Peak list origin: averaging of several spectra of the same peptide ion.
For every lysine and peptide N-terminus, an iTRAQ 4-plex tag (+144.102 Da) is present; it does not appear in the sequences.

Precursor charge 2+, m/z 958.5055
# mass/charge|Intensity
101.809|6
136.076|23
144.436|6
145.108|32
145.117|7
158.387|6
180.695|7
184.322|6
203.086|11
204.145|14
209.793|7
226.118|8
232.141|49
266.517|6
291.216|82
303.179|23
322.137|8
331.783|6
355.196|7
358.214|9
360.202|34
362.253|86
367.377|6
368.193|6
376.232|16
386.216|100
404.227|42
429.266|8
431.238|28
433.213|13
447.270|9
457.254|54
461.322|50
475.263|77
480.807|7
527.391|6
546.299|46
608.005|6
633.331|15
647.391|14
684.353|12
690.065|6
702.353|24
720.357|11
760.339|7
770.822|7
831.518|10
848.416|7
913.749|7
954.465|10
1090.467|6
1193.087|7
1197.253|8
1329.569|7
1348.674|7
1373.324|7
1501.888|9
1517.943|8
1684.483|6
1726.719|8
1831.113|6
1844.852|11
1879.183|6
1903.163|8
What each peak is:
mz,ion
386.216,b3-H2O+
362.253,y2+
291.216,y1+
475.263,b4+
457.254,b4-H2O+
461.322,y3+
232.141,b1+
546.299,b5+
404.227,b3+
145.108,cleaved tag
702.353,b7-H2O+
303.179,b2+
136.076,imm(Y)
376.232,a3+
633.331,b6+
204.145,a1+
647.391,y5+
203.086,int AM
720.357,b7+
954.465,b9+
831.518,y7+
447.270,a4+
322.137,int SYA
Top candidate: SATAASSYAMALADVAK
Confidence in the match: 99%
Modified residues: only the fixed ones
Elemental formula: C77[13C]6H138N20[15N]2O27S
Theoretical neutral mass: 1914.9964 Da
Intensity explained: 70%
From protein: ATP synthase subunit delta, chloroplastic (ATPD, Q9SSS9)
Order not shown by the fragments: Y8-A9, A11-L12, A13-D14

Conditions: Organism: Arabidopsis thaliana. Fragmentation by HCD.